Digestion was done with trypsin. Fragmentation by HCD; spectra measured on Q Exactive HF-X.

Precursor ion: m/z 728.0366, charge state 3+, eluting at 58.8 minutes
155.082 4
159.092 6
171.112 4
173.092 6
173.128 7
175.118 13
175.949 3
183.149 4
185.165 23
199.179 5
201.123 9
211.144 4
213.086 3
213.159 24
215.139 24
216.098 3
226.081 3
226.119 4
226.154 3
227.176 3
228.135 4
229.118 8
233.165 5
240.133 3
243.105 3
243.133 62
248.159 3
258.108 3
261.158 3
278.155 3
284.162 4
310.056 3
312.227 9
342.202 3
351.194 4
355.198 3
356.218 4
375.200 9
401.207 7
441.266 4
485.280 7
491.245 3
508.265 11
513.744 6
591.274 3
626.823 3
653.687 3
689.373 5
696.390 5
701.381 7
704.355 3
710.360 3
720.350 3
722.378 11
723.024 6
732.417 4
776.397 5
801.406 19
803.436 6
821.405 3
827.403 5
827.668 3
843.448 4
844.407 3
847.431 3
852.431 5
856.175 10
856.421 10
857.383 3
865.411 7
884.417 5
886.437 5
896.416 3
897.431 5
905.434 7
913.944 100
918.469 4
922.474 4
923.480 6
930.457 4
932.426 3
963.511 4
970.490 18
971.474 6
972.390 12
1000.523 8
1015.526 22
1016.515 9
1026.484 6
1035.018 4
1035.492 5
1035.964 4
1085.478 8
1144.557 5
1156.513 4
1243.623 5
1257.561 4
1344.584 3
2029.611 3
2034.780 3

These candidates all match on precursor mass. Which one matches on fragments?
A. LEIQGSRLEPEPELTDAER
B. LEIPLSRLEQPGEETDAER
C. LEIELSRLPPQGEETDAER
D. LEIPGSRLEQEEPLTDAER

D
Looking at matched b and y ions, we get 12 for A, 9 for B, 8 for C and 14 for D.

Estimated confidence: 0.99
Peak identities:
y1: 175.12
y3: 375.20
y5: 591.27
y6: 704.36
y7: 801.41
y7^2: 401.21
y8: 930.46
y15^2: 865.41
y16^2: 913.94
y17^2: 970.49
y18^2: 1035.02
b2: 243.13
b3: 356.22
b11^2: 626.82
y15-H2O^2: 856.42
y16-NH3^2: 905.43
y18-NH3^2: 1026.48
a2: 215.14
int PG: 155.08
int IP-CO: 183.15
int IP: 211.14
int EQ: 258.11
int IPGS: 355.20